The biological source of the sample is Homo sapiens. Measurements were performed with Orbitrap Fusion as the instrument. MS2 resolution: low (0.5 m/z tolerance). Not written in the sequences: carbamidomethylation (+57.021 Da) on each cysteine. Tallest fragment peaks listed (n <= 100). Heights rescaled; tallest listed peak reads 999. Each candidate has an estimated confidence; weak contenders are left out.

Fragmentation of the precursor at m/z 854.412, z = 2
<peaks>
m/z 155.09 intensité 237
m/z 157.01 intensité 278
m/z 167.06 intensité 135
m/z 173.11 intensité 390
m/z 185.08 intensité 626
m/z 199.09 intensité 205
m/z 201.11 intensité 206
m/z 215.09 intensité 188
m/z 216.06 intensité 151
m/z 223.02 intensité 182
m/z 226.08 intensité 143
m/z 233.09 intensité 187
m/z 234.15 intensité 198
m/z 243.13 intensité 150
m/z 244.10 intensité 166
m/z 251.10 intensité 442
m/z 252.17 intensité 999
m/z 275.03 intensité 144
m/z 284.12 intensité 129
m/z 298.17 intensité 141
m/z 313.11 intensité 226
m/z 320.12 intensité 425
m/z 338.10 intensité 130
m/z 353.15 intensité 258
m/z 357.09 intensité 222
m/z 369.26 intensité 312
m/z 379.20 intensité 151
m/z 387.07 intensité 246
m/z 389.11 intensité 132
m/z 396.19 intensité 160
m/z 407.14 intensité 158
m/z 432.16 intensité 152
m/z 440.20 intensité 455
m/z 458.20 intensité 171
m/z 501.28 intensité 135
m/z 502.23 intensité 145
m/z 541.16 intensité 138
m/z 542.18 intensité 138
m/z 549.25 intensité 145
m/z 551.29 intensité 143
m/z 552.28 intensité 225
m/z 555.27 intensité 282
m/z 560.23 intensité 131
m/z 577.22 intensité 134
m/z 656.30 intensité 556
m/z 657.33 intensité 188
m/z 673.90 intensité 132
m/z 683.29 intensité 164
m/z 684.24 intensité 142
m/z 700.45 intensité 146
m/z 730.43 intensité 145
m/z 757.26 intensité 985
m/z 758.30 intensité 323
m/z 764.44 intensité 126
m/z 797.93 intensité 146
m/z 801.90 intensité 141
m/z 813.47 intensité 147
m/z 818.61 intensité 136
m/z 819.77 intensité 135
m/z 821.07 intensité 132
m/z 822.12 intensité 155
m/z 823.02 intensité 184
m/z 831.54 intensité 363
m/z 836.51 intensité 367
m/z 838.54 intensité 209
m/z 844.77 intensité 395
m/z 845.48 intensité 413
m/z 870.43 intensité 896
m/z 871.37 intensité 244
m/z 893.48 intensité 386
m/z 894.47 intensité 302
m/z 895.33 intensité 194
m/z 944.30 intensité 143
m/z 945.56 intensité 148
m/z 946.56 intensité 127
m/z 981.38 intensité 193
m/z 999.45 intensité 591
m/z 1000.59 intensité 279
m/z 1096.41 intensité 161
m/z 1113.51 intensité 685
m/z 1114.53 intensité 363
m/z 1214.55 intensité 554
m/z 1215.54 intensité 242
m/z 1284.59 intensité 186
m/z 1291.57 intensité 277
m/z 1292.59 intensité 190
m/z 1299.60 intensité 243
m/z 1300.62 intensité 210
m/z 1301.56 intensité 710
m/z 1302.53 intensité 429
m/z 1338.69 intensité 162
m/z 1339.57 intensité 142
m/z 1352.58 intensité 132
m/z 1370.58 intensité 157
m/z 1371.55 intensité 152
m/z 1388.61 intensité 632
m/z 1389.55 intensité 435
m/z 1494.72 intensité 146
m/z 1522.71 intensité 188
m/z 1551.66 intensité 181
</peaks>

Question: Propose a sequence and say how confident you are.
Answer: GVYSSTNELTTDSTPK[Label:13C(6)15N(2)]
ID confidence: very strong, 99%

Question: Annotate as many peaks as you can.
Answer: 155.09 is y1, 252.17 is y2, 353.15 is y3, 440.20 is y4, 555.27 is y5, 656.30 is y6, 757.26 is y7, 870.43 is y8, 999.45 is y9, 1113.51 is y10, 1214.55 is y11, 1301.56 is y12, 1388.61 is y13, 1551.66 is y14, 157.01 is b2, 320.12 is b3, 407.14 is b4, 234.15 is y2-H2O, 1284.59 is y12-NH3, 1370.58 is y13-H2O, 389.11 is b4-H2O, 577.22 is b6-H2O, 379.20 is a4, 845.48 is parent-H2O++, 657.33 is y6 isotope, 758.30 is y7 isotope, 871.37 is y8 isotope, 1000.59 is y9 isotope, 1114.53 is y10 isotope, 1215.54 is y11 isotope, 1302.53 is y12 isotope, 1389.55 is y13 isotope